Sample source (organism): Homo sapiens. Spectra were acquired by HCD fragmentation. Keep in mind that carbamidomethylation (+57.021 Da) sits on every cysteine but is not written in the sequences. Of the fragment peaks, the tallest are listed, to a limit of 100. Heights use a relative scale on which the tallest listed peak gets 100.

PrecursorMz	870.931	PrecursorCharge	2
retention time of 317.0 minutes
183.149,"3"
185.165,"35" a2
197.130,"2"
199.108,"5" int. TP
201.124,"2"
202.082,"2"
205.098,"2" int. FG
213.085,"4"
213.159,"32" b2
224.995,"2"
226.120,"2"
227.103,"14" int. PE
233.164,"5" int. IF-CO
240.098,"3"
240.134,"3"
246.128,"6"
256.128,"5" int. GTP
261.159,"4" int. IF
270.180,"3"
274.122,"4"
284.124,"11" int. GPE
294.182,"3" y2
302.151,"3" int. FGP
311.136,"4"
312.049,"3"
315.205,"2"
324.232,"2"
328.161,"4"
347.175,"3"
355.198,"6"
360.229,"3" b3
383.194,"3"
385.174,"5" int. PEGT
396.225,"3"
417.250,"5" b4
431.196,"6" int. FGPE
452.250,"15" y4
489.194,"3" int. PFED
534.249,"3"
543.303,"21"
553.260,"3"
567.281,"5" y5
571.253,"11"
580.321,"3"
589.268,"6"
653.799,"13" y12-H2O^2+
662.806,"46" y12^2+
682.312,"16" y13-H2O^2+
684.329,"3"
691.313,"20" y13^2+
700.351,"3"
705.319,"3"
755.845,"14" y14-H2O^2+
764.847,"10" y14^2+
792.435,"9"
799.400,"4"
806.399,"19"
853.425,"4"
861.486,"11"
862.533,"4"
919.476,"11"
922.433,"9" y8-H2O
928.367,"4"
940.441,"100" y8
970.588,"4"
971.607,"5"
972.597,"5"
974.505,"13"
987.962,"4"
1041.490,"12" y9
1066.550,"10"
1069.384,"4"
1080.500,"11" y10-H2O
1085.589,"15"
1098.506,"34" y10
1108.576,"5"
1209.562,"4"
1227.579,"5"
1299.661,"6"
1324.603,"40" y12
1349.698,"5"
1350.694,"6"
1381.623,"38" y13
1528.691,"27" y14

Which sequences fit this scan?
1. VIFGPEGTPFEDGTFK	confident, 99%